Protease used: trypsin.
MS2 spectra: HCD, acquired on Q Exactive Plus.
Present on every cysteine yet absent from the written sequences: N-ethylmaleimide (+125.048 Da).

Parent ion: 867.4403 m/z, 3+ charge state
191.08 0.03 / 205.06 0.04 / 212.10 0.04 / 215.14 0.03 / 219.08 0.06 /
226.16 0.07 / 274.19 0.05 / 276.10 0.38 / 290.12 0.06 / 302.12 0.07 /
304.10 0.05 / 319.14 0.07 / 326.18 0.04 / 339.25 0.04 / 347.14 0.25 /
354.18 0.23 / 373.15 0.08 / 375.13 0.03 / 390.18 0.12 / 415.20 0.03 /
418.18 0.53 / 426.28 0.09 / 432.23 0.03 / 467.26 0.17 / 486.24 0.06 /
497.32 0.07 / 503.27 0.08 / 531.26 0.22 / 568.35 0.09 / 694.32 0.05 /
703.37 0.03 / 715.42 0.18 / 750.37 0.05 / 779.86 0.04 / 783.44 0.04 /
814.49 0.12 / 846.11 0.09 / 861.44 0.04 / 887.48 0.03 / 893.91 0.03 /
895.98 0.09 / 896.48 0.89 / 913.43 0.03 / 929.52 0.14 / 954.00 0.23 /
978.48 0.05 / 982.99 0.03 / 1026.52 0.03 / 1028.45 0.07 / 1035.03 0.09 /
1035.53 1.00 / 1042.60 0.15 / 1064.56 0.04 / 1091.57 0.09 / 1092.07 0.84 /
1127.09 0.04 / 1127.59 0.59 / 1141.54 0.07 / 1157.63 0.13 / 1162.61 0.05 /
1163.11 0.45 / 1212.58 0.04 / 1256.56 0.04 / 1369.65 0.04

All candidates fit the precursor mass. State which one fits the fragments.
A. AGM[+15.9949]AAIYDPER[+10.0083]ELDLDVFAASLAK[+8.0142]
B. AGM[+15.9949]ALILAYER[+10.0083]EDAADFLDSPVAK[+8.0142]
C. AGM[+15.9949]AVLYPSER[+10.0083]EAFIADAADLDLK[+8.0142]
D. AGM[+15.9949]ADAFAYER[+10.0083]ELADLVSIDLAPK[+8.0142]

AGM[+15.9949]AAIYDPER[+10.0083]ELDLDVFAASLAK[+8.0142], candidate A.

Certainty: very high
Annotation: 191.08 = internal M[+15.9949]A-CO; 205.06 = internal GM[+15.9949]; 212.10 = b3-CH4SO; 219.08 = internal M[+15.9949]A; 226.16 = y2; 276.10 = b3; 290.12 = internal M[+15.9949]AA; 319.14 = a4; 339.25 = y3; 347.14 = b4; 354.18 = b5-CH4SO; 390.18 = a5; 418.18 = b5; 426.28 = y4; 467.26 = b6-CH4SO; 497.32 = y5; 503.27 = a6; 531.26 = b6; 568.35 = y6; 694.32 = b7; 715.42 = y7; 750.37 = internal PER[+10.0083]ELD; 779.86 = b14²⁺; 783.44 = y14²⁺; 814.49 = y8; 846.11 = precursor-CH4SO³⁺; 861.44 = precursor-H2O³⁺; 887.48 = y16-H2O²⁺; 893.91 = b16²⁺; 896.48 = y16²⁺; 929.52 = y9; 954.00 = y17²⁺; 1026.52 = y18-H2O²⁺; 1035.53 = y18²⁺; 1042.60 = y10; 1092.07 = y19²⁺; 1127.59 = y20²⁺; 1157.63 = y11; 1163.11 = y21²⁺